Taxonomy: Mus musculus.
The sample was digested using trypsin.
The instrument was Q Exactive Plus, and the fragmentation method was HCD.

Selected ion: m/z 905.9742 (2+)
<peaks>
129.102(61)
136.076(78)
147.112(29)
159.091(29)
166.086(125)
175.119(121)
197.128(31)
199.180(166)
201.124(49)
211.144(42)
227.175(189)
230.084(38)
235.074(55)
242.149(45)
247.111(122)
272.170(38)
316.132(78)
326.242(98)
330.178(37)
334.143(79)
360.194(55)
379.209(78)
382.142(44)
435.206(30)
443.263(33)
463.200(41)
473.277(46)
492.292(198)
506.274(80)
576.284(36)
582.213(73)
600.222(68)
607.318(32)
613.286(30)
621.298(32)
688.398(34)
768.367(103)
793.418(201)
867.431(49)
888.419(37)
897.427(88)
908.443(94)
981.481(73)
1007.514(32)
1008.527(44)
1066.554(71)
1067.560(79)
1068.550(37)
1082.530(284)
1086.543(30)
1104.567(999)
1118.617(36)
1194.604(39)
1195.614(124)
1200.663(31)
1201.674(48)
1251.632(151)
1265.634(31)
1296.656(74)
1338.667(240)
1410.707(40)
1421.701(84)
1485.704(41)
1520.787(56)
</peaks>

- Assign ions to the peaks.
  175.119	y1 +R
379.209	y3 +GF
492.292	y4 +I
607.318	y5 +D
793.418	y7 +SV
908.443	y8 +D
1007.514	y9 +V
1104.567	y10 +P
1251.632	y11 +F
1338.667	y12 +S
1485.704	y13 +M(+15.99)
227.175	b2 +II
326.242	b3 +V
473.277	b4 +M(+15.99)
1421.701	y13-CH4SO
199.180	a2
197.128	int PV
235.074	int M(+15.99)S
247.111	int VM(+15.99)
316.132	int VM(+15.99)S-H2O
334.143	int VM(+15.99)S
360.194	int IVM(+15.99)
382.142	int M(+15.99)SF
613.286	int PVDSVD

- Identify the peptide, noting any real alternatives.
    IIVM(+15.99)SFPVDSVDIGFR, 99%
Apparently also in the isolation window: QGDTNTITNVFDTVMR (2+, m/z 906.43): y4 506.274, y5 621.298, y6 768.367, y8 981.481, y9 1082.530, y10 1195.614, y11 1296.656, y12 1410.707